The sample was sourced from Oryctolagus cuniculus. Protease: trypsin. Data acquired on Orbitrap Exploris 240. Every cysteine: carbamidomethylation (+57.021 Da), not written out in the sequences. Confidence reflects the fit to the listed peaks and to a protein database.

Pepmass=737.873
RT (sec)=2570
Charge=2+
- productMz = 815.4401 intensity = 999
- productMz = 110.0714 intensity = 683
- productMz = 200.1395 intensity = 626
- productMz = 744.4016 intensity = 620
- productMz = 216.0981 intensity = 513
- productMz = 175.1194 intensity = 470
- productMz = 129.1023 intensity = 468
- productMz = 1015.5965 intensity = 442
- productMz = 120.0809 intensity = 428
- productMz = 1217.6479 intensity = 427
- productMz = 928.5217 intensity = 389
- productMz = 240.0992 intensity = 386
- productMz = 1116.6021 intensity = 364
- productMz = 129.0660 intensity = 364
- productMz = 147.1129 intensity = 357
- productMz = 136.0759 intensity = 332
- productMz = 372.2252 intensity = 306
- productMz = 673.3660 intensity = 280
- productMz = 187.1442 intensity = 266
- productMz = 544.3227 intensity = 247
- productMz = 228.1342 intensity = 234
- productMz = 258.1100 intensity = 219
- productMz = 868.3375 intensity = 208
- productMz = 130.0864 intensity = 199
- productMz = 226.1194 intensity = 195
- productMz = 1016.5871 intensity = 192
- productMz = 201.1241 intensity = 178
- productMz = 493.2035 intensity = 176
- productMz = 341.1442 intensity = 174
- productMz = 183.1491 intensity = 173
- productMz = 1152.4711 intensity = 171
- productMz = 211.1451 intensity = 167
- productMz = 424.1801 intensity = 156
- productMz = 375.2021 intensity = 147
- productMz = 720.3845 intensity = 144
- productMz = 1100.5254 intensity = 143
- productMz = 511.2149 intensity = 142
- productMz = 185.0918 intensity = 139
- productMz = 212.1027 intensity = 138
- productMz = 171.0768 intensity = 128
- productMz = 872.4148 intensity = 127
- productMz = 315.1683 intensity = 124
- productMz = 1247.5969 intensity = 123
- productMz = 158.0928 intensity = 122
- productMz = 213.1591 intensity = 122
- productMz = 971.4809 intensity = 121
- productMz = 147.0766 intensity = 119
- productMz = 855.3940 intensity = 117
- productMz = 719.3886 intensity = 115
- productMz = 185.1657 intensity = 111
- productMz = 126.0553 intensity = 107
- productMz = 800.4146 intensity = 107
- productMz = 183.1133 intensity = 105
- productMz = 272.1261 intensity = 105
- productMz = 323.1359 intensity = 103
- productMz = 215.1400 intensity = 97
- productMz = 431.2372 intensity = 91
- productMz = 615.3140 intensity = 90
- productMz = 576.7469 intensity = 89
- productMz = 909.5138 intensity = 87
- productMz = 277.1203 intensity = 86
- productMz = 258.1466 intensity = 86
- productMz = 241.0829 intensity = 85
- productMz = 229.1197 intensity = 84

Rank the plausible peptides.
- EQTTSLAAELQQR | probable

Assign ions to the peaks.
y7	815.4401
y6	744.4016
y1	175.1194
y11	1217.6479
y8	928.5217
b2-H2O	240.0992
y10	1116.6021
y5	673.3660
y4	544.3227
b2	258.1100
b3-H2O	341.1442
y1-NH3	158.0928
int. AAE	272.1261
y3	431.2372
b2-NH3	241.0829

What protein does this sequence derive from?
GRIP1 associated protein 1 (GRIPAP1, G1TA80), residues 356 to 368.

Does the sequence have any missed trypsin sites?
It has none.